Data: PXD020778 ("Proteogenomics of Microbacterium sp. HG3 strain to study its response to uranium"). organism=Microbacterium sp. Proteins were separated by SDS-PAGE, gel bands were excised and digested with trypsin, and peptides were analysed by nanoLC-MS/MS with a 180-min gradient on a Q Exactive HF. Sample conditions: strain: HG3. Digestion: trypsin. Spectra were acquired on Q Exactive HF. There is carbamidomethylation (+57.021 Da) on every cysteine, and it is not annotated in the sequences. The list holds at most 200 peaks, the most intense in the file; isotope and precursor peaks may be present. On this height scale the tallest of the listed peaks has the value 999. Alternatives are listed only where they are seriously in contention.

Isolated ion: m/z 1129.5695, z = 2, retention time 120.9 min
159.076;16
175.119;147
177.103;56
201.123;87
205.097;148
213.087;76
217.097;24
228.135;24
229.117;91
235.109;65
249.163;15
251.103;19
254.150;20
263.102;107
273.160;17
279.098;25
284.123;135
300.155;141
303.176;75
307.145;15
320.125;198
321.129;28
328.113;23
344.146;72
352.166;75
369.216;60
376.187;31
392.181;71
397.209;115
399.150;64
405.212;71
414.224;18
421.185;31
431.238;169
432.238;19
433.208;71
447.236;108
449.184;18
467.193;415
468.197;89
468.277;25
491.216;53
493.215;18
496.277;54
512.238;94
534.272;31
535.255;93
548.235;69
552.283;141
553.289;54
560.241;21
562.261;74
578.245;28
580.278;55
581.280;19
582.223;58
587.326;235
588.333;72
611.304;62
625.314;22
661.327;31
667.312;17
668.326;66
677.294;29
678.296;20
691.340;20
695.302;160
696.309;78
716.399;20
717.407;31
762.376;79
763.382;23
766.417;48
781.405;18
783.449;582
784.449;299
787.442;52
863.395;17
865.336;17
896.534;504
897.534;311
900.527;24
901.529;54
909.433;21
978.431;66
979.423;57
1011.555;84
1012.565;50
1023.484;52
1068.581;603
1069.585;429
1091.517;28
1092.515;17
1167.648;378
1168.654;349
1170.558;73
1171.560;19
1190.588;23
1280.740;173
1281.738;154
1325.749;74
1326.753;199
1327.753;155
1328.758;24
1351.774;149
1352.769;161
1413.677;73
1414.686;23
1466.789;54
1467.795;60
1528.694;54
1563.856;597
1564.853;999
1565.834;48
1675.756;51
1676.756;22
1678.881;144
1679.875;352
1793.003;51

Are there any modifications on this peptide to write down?
The answer is no.

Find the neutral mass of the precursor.
The value is 2257.124 Da, the product of (m/z − 1.00728) and 2.

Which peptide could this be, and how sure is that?
FGFDIDPDALVGDLPVGVQQR (probable)

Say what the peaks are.
y1 = 175.119; a2 = 177.103; int(DI-28) = 201.123; b2 = 205.097; int(DP) = 213.087; int(DI) = 229.117; int(FD-28) = 235.109; int(PVG) = 254.150; int(FD) = 263.102; int(PDA) = 284.123; int(DAL) = 300.155; y2 = 303.176; int(GFD) = 320.125; int(GFD)+i = 321.129; int(DPD) = 328.113; int(DID) = 344.146; b3 = 352.166; int(FDI) = 376.187; int(PDAL) = 397.209; int(DPDA) = 399.150; y3 = 431.238; y3+i = 432.238; int(GFDI) = 433.208; b4-18 = 449.184; b4 = 467.193; b4+i = 468.197; int(FDID) = 491.216; int(PDALV) = 496.277; a5 = 552.283; a5+i = 553.289; b5-18 = 562.261; b5 = 580.278; b5+i = 581.280; y5 = 587.326; y5+i = 588.333; a6 = 667.312; b6-18 = 677.294; b6-18+i = 678.296; b6 = 695.302; b6+i = 696.309; y7-17 = 766.417; y7 = 783.449; y7+i = 784.449; y8 = 896.534; y8+i = 897.534; b9 = 978.431; y9 = 1011.555; y9+i = 1012.565; y10 = 1068.581; y10+i = 1069.585; b10 = 1091.517; b10+i = 1092.515; y11 = 1167.648; y11+i = 1168.654; b11 = 1190.588; y12 = 1280.740; y12+i = 1281.738; y13 = 1351.774; y13+i = 1352.769; y14 = 1466.789; y14+i = 1467.795; y15 = 1563.856; y15+i = 1564.853; y16 = 1678.881
Likely co-fragmented peptide: VAGTSEFVTAIQLDTKLDGIPTQVLAGALTQAR/3 at m/z 1128.95, with b3 = 228.135; y8 = 787.442; y9 = 900.527; y13 = 1325.749